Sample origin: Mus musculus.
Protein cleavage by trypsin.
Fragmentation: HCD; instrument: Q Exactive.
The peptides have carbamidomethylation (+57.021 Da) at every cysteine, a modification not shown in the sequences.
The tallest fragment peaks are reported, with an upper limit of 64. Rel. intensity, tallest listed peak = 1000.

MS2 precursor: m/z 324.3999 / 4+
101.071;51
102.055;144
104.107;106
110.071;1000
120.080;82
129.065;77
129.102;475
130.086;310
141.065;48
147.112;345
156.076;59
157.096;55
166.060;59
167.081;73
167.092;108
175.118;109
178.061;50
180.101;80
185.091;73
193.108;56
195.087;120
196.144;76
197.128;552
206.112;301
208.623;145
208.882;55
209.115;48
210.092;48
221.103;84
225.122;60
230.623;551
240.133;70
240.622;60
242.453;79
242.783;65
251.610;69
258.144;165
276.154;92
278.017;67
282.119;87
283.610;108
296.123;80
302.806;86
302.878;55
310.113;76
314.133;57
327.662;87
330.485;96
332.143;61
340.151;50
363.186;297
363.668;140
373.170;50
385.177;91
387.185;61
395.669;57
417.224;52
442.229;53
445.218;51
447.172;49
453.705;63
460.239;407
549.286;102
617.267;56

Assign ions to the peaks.
110.071 H immonium; 230.623 y4++; 129.102 y1-H2O; 460.239 y4; 147.112 y1; 130.086 y1-NH3; 363.186 y3; 258.144 y2-H2O; 102.055 E immonium; 195.087 int. GH; 167.092 int. GH-CO; 276.154 y2; 385.177 y7++; 327.662 y6++; 302.806 y8+++; 296.123 int. PSE-H2O; 310.113 int. HN[Deamidated]G; 167.081 int. PS-H2O; 185.091 int. PS; 453.705 y8++; 225.122 b2-NH3; 314.133 int. PSE; 157.096 int. PS-CO; 442.229 y4-H2O; 101.071 a1; 447.172 int. HN[Deamidated]GH

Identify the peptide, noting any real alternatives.
QLM[Oxidation]HN[Deamidated]GHPSEK, high, 98%

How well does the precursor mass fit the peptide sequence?
Error -5.2 ppm vs. calculated m/z 324.4016.

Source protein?
Spectrin beta chain, non-erythrocytic 1 (Sptbn1, Q62261), residues 914 to 924.

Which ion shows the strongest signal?
The peak at m/z 110.071 belongs to H immonium, i.e. the immonium ion of histidine.